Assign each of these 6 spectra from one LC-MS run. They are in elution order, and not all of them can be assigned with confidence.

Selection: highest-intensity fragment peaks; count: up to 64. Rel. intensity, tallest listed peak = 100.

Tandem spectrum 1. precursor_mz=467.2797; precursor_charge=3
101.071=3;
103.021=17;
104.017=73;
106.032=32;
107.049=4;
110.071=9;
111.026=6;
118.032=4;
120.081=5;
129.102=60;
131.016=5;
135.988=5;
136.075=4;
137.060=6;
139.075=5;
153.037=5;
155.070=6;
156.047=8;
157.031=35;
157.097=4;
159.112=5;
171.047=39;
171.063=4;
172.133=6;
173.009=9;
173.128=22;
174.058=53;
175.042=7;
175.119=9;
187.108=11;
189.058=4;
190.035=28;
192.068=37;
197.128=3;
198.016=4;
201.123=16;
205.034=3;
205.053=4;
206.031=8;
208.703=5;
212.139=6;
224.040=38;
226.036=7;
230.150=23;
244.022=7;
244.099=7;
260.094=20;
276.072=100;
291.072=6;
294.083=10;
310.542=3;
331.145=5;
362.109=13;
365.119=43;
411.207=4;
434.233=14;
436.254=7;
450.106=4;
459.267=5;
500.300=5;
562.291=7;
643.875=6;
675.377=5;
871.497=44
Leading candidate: LSVTKPVLQSATR
Assignment confidence: fairly confident, 90%
Interpreted peaks: y1 175.12; y4 434.23; y5 562.29; y6 675.38; y8 871.50; y8(2+) 436.25; y9(2+) 500.30; y12(2+) 643.88; b2 201.12; a2 173.13; imm. Q 101.07

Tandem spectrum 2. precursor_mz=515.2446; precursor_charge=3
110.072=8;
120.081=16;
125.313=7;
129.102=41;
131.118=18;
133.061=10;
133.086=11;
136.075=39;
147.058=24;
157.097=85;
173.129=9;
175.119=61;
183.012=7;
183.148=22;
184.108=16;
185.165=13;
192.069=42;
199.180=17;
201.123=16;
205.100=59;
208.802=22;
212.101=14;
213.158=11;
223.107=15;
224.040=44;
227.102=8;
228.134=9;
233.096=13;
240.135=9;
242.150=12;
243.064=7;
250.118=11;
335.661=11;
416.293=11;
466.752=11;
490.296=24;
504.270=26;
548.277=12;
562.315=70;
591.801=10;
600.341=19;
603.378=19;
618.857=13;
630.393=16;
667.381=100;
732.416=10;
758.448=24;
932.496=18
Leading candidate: TMESYC(+71.04)QDVLKR
Assignment confidence: confident, 99%
Interpreted peaks: y1 175.12; y3 416.29; y5 630.39; y6 758.45; y7 932.50; y7(2+) 466.75; y8(2+) 548.28; y9(2+) 591.80; b2 233.10; a2 205.10; imm. Y 136.08

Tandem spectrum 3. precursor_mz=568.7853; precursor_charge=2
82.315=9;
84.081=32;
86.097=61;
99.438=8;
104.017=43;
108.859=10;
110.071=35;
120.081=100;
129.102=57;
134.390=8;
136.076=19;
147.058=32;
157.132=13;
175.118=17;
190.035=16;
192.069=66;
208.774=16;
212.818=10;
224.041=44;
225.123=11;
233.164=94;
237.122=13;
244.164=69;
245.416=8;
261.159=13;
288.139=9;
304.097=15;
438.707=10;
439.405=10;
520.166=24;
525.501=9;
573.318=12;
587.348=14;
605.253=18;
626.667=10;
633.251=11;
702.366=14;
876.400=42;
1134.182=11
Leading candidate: FLC(+71.04)ETDIPK
Assignment confidence: confident, 98%
Interpreted peaks: y2 244.16; y5 573.32; y6 702.37; y7 876.40; y7(2+) 438.71; b2 261.16; y1-18 129.10; a2 233.16; int. C(+71.04)ETD 520.17; imm. K-17 84.08; imm. L/I 86.10; imm. F 120.08

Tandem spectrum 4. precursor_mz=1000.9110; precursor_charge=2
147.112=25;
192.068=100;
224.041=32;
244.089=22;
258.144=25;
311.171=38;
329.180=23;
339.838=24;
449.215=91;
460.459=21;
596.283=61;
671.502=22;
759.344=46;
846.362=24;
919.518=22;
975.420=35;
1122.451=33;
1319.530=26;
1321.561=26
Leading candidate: EGGLNM(+15.99)NFM(+15.99)ESYFC(+71.04)QK
Assignment confidence: fairly confident, 90%
Interpreted peaks: y1 147.11; y3 449.22; y4 596.28; y5 759.34; y7 975.42; y8 1122.45; b3 244.09; y2-17 258.14

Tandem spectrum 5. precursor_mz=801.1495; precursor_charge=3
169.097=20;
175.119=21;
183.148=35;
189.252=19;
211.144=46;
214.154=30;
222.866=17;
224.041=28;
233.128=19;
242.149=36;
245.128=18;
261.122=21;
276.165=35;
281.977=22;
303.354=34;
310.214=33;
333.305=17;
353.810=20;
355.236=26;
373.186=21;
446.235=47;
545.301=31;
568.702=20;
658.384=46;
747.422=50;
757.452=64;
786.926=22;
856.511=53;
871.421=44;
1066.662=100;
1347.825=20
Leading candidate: QLLQAKPFQPALPLVVLVPSSR
Assignment confidence: fairly confident, 90%
Interpreted peaks: y1 175.12; y4 446.24; y5 545.30; y6 658.38; y7 757.45; y8 856.51; y10 1066.66; y13 1347.83; b2 242.15; b3 355.24; y2-17 245.13; a2 214.15; int. PA 169.10; int. LP-28 183.15; int. LP 211.14; int. PLV 310.21; int. PFQ 373.19

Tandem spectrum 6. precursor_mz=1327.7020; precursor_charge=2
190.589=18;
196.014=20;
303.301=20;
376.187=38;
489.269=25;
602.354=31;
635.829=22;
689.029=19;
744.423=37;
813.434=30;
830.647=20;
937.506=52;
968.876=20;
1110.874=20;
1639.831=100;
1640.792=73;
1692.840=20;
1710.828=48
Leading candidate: EVFLLAASIAPAGSGFGEPGTVHIWK
Assignment confidence: tentative, 60%
Interpreted peaks: y16 1639.83; y17 1710.83; b3 376.19; b4 489.27; b5 602.35; b7 744.42; y17-18 1692.84

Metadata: The biological material was derived from Mus musculus. Conditions of this sample: strain: NIH-3T3; material: fibroblast cells; treatment: retroviral transduction of ARHGAP36-LAP; time: 24 hours after transduction; medium: DMEM with 10% calf serum; extract: LAP tandem affinity purification (anti-GFP and S-protein beads), on-bead digest. Digestion of the proteins employed trypsin.